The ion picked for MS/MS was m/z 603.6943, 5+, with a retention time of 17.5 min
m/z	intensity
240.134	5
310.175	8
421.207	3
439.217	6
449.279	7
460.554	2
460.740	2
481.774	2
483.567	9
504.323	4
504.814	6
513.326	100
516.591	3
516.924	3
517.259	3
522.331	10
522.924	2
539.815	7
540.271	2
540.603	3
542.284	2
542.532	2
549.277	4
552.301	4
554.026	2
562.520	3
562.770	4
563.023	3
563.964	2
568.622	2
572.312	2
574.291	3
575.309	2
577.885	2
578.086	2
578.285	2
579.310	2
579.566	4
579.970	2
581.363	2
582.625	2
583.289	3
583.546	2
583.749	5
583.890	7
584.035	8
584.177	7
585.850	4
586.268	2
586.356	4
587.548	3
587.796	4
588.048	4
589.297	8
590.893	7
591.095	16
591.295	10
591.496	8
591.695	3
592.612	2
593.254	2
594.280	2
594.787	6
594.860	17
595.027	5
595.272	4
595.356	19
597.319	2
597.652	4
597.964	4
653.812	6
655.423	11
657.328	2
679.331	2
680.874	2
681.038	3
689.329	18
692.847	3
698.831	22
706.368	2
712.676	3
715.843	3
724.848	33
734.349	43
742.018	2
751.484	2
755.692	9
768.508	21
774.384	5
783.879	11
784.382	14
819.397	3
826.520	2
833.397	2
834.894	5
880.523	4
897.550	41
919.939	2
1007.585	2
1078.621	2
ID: ERSNTPGARGAPSDAVAAEQEKERANRM(ox) (good, 90%)
Monoisotopic mass: 3013.4384 Da
Error: -1.1 ppm
Explained intensity: 35%
Protein match: Eukaryotic translation initiation factor 3 subunit A (CHLRE_13g564250v5, A0A2K3CZ51)
Location: 337-364
Protein's organism: Chlamydomonas reinhardtii
Order not fixed by the main ion series: R2-A11, P12-D14, E19-E21, K22-M28
Annotated peaks: y7(2+) at 460.74, y10(2+) at 653.81, y11(2+) at 689.33, y12(2+) at 724.85, y12(3+) at 483.57, y13(2+) at 774.38, y13(3+) at 516.59, y14(3+) at 540.27, y27(5+) at 577.89, b11(2+) at 549.28, b14(2+) at 698.83, b15(2+) at 734.35, b16(2+) at 783.88, b16(3+) at 522.92, b17(2+) at 819.40, y11-CH4SO(2+) at 657.33, y12-CH4SO(2+) at 692.85, y12-H2O(2+) at 715.84, precursor-CH4SO(5+) at 590.89, y13(3+) iso1 at 516.92, y13(3+) iso2 at 517.26, y14(3+) iso1 at 540.60, y27(5+) iso1 at 578.09, y27(5+) iso2 at 578.29, precursor-CH4SO(5+) iso1 at 591.10, precursor-CH4SO(5+) iso2 at 591.30, precursor-CH4SO(5+) iso3 at 591.50, b16(2+) iso1 at 784.38

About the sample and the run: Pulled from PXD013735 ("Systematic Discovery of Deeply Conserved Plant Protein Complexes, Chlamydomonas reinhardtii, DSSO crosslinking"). Sample source (organism): Chlamydomonas reinhardtii. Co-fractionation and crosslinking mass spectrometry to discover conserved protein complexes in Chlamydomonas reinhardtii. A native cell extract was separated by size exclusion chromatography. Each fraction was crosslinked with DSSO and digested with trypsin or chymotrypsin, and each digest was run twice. Sample details: run type: fraction series; strain: UTEX 90; material: whole-cell native extract; treatment: DSSO crosslinking (0.5 mM, 1 hour); extract: size exclusion chromatography fraction of native extract; fraction: SEC fraction 10. The peptides come from proteins digested with chymotrypsin. The spectra come from Orbitrap Fusion Lumos, and fragmentation was by CID.